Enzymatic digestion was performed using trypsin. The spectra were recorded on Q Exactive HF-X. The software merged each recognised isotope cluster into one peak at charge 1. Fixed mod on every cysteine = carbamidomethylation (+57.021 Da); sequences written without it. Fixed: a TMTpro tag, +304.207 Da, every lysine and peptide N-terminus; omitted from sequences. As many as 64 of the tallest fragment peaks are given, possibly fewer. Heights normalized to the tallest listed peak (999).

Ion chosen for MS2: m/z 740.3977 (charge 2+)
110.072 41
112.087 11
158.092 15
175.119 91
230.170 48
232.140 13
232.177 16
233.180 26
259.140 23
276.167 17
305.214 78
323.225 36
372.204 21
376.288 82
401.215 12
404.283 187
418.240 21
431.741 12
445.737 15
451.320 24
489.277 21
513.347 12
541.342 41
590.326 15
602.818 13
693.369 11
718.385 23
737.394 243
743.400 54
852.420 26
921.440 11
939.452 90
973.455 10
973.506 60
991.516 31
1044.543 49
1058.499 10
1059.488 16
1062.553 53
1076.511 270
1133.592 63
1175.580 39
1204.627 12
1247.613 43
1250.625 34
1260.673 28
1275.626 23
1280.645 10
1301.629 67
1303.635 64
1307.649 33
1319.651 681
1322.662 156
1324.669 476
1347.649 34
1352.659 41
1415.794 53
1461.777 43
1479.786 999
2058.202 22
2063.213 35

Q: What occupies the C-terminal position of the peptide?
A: R = arginine.

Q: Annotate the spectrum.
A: 110.07 immonium H, 112.09 immonium R-NH3, 158.09 y(1)-NH3, 175.12 y(1), 259.14 y(2)-NH3, 276.17 y(2), 305.21 cleaved tag, 376.29 a(1), 401.22 y(4)-NH3, 404.28 b(1), 418.24 y(4), 445.74 b(5)^2, 489.28 y(5), 513.35 a(2), 541.34 b(2), 590.33 y(6), 602.82 b(9)^2, 737.39 y(7), 743.40 b(4), 852.42 y(8), 921.44 y(9)-H2O, 939.45 y(9), 973.51 b(6)-H2O, 991.52 b(6), 1044.54 b(7)-H2O, 1058.50 y(10)-H2O, 1059.49 y(10)-NH3, 1062.55 b(7), 1076.51 y(10), 1133.59 b(8), 1204.63 b(9), 1479.79 parent

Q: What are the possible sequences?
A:
1. VHSDFTAAATR	0.99

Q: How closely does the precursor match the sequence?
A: We calculate m/z 740.3974, so the error is +0.4 ppm.